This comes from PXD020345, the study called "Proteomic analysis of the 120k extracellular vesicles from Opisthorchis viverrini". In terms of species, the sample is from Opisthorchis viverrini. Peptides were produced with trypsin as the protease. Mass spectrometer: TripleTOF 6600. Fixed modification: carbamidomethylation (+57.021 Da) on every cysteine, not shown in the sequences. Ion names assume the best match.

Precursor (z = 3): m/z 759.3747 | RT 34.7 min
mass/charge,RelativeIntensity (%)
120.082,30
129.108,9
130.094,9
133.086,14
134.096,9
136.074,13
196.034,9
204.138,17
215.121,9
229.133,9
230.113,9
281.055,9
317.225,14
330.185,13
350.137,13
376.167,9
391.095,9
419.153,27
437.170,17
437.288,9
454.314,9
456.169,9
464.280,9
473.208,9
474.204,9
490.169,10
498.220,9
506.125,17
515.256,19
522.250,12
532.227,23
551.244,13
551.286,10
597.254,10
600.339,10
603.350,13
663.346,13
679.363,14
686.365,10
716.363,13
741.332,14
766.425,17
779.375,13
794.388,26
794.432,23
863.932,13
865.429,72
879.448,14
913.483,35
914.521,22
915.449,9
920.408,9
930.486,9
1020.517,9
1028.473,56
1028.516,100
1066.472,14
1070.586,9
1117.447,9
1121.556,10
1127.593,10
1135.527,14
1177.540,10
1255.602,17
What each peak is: y2 (204.138), y3 (317.225), y4 (464.280), y6 (679.363), y7 (794.388), y8 (865.429), y9 (1028.516), y11 (1255.602), y16^2 (863.932), b3 (350.137), b4 (437.170), b6 (663.346), b9 (920.408), b11 (1135.527), b4-H2O (419.153), b5-H2O (532.227), b7-H2O (716.363), immonium F (120.082), immonium Y (136.074)
Peptide call: SDFSILAGETNIYADNTFIGK (confident)
Calculated mass: 2275.1008 Da
Bonds covered: 14 of 20
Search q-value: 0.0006
Observed mass: 2275.102 Da
Order not fixed by the main ion series: S1-F3, A7-E9, N16-T17, G20-K21